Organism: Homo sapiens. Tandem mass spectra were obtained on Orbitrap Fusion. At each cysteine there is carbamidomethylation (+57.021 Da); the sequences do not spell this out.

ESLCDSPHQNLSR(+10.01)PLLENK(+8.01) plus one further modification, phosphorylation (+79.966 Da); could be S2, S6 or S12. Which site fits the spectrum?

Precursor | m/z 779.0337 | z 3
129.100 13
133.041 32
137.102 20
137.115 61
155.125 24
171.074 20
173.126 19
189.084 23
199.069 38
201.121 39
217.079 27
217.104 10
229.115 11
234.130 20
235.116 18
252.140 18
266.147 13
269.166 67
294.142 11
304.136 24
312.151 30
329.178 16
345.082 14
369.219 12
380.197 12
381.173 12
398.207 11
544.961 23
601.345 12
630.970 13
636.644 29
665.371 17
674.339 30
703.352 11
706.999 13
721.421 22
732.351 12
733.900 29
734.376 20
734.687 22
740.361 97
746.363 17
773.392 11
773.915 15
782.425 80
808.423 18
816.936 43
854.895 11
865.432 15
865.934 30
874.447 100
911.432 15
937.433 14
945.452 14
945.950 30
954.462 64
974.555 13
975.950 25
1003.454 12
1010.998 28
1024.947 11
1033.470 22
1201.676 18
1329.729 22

ESLCDS(+79.97)PHQNLSR(+10.01)PLLENK(+8.01), with S6 as the site. A modification at S6 accounts for b2 at 217.079, y14++ at 865.934 and y16++ at 1003.454, whereas one at S2 does not. A modification at S6 accounts for y12++ at 733.900, y13++ at 782.425 and y11 at 1329.729, whereas one at S12 does not.

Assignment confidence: 99%
Labelled peaks:
y1	155.125
y2	269.166
y3	398.207
y6	721.421
y8	974.555
y10	1201.676
y10++	601.345
y11	1329.729
y11++	665.371
y12++	733.900
y13++	782.425
y14++	865.934
y16++	1003.454
y17+++	706.999
b2	217.079
y1-H2O	137.115
y2-NH3	252.140
y3-H2O	380.197
y3-NH3	381.173
y13-NH3++	773.915
y14-H3PO4++	816.936
y15-H3PO4++	874.447
y16-H3PO4++	954.462
y17-H3PO4++	1010.998
b2-H2O	199.069
b3-H2O	312.151
b17-H2O++	1024.947
a2	189.084
p-H3PO4+++	746.363
internal SL-CO	173.126
internal SL	201.121
internal PH	235.116
C(cam) immonium	133.041